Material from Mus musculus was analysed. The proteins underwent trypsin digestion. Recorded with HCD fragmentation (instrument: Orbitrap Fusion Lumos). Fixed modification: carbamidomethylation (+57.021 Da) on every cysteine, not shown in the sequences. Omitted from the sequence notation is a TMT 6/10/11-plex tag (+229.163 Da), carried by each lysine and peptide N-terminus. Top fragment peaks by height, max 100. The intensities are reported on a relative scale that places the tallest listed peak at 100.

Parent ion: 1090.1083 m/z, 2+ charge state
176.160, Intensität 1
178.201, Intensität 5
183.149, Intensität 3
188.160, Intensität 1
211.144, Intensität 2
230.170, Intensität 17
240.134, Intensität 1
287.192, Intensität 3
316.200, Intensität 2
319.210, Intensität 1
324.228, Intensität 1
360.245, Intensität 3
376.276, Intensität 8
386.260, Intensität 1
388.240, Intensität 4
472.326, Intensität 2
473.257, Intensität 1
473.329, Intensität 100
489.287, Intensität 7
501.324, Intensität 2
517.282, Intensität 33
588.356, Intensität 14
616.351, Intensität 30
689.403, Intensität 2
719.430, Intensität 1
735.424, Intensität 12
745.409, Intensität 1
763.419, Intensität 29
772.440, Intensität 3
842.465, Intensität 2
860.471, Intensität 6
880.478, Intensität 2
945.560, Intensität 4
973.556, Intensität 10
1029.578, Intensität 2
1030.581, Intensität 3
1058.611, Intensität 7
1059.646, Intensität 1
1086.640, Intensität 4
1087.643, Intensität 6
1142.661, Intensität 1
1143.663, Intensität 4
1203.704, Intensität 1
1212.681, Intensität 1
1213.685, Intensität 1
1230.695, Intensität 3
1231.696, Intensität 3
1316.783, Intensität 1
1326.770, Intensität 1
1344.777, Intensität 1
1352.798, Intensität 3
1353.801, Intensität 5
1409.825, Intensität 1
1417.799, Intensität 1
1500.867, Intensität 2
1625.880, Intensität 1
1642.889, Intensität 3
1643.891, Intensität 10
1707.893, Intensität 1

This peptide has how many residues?
Residue count: 16.

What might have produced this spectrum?
GTEVFPILGSLM[Oxidation]TDPK
Estimated probability: 99%

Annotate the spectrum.
internal-PI-CO 183.149
internal-PI 211.144
intact tag 230.170
b1 287.192
internal-PIL 324.228
a2 360.245
y1 376.276
b2 388.240
y2 473.329
a3 489.287
b3 517.282
y3 588.356
b4 616.351
y4 689.403
a5 735.424
b5-H2O 745.409
b5 763.419
y5-CH4SO 772.440
b6-H2O 842.465
b6 860.471
a7 945.560
b7 973.556
y8-CH4SO 1029.578
y8-CH4SO M+1 1030.581
b8 1086.640
b8 M+1 1087.643
y9-CH4SO 1142.661
b9 1143.663
b10-H2O 1212.681
b10-H2O M+1 1213.685
b10 1230.695
b10 M+1 1231.696
y11-CH4SO 1352.798
b14-CH4SO 1642.889

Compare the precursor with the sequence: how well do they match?
That is an error of +0.4 ppm, since the calculated m/z is 1090.1079.

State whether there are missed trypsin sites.
Missed sites: 0.

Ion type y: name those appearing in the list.
y1, y2, y3 and y4.